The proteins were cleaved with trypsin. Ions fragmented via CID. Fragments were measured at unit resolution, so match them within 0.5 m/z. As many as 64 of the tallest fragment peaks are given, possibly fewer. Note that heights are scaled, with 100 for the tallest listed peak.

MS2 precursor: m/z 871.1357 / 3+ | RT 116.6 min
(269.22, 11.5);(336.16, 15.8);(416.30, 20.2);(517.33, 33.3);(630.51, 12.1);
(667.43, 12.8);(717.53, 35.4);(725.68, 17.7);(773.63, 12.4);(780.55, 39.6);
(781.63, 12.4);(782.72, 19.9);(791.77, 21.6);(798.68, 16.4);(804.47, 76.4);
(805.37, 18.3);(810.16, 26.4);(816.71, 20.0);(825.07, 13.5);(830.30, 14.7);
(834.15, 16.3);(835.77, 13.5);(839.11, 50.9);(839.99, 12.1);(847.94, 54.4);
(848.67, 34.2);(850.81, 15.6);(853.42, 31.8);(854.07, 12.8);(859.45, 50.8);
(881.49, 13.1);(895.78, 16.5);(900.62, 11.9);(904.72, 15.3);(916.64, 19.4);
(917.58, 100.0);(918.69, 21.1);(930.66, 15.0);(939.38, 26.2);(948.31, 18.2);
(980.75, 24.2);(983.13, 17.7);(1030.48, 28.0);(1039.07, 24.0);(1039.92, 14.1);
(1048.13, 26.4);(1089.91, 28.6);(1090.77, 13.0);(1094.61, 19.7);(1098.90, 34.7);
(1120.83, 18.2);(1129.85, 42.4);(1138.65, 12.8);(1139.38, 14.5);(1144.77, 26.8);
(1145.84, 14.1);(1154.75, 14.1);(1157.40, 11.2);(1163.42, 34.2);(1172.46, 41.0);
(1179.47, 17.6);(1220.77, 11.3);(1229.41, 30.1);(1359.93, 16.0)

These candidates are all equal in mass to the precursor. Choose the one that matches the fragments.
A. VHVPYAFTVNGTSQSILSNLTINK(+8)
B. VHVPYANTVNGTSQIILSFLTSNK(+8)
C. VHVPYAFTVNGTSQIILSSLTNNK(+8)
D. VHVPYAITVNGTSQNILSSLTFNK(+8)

Option D, VHVPYAITVNGTSQNILSSLTFNK(+8). Number of matched b and y ions: 8 for A, 16 for B, 8 for C and 28 for D.

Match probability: 99%
Fragment annotation:
mz,ion
269.22,y2
336.16,b3
416.30,y3
517.33,y4
630.51,y5
667.43,b6
717.53,y6
725.68,b14-H2O++
780.55,b7
781.63,b7 isotope
782.72,b15-H2O++
791.77,b15++
804.47,y7
805.37,y7 isotope
816.71,y15++
839.11,b16-H2O++
847.94,b16++
881.49,b8
895.78,b17-H2O++
900.62,y8-NH3
904.72,b17++
916.64,y17++
917.58,y8
918.69,y8 isotope
948.31,b18++
980.75,b9
1048.13,b20++
1089.91,b21-H2O++ or y20++
1094.61,b10
1098.90,b21++
1129.85,y21-H2O++
1138.65,y21++
1144.77,y10
1145.84,y10 isotope
1163.42,b22-H2O++
1172.46,b22++
1229.41,b23++
1359.93,y12